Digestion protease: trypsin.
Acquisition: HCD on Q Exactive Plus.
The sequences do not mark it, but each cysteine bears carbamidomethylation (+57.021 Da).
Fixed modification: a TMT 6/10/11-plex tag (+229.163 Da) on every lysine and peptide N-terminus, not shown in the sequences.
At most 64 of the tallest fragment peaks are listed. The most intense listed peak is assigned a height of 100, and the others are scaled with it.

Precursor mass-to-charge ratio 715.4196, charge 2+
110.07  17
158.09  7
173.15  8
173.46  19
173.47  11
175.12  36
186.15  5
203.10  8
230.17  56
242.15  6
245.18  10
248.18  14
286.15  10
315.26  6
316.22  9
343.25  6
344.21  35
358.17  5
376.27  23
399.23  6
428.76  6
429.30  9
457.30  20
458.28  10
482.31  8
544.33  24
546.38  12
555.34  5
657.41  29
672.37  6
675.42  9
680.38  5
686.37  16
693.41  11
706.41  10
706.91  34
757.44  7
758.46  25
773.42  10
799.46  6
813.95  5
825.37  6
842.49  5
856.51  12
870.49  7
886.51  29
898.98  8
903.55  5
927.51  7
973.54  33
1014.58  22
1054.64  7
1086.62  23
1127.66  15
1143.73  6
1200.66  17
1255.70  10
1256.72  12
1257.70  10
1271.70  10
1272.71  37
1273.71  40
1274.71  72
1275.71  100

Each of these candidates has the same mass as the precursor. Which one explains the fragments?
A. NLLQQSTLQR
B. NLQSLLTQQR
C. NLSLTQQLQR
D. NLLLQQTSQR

C. Matching the b and y ions to the spectrum gives 7 for A, 7 for B, 13 for C and 6 for D.

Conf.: 99%
Fragment matches: {"158.09": "y1-NH3", "175.12": "y1", "230.17": "cleaved tag", "286.15": "y2-NH3", "316.22": "a1", "344.21": "b1", "358.17": "int TQQ", "399.23": "y3-NH3", "429.30": "a2", "457.30": "b2", "544.33": "b3", "657.41": "b4", "672.37": "y5", "706.41": "precursor-H2O^2", "706.91": "precursor-NH3^2", "758.46": "b5", "773.42": "y6", "886.51": "b6", "973.54": "y8", "1014.58": "b7", "1086.62": "y9", "1127.66": "b8"}